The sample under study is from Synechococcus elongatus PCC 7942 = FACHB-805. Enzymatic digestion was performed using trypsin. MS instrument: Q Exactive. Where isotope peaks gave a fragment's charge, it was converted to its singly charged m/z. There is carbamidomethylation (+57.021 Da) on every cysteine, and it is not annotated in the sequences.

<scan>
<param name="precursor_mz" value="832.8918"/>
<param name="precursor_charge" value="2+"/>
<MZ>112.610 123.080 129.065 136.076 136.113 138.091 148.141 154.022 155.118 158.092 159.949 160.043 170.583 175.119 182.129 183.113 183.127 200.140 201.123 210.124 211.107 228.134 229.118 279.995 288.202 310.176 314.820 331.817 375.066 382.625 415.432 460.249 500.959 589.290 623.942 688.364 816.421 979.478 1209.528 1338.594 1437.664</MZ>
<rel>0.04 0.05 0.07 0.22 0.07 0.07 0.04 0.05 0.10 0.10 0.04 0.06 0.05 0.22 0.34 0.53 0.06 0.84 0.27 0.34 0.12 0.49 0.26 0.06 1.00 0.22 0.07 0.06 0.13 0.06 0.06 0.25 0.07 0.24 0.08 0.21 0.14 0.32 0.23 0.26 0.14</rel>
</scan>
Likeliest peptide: QVVEN[Deamidated]DYQVEGDLR (very strong, 98%)
Molecular formula: C70H109N19O28; Calculated monoisotopic mass: 1663.7689 Da; Mass error: +0.1 ppm; Explained intensity: 73%; Bonds covered: 10 of 13; Observed mass: 1663.769 Da
Ions assigned: y1 +R (175.119), y2 +L (288.202), y4 +GD (460.249), y5 +E (589.290), y6 +V (688.364), y7 +Q (816.421), y8 +Y (979.478), y10 +N[Deamidated]D (1209.528), y11 +E (1338.594), y12 +V (1437.664), b2 +QV (228.134), y1-NH3 (158.092), b2-H2O (210.124), b2-NH3 (211.107), b3-NH3 (310.176), a2 (200.140), internal VE-CO (201.123), internal VE (229.118), imm(Y) (136.076)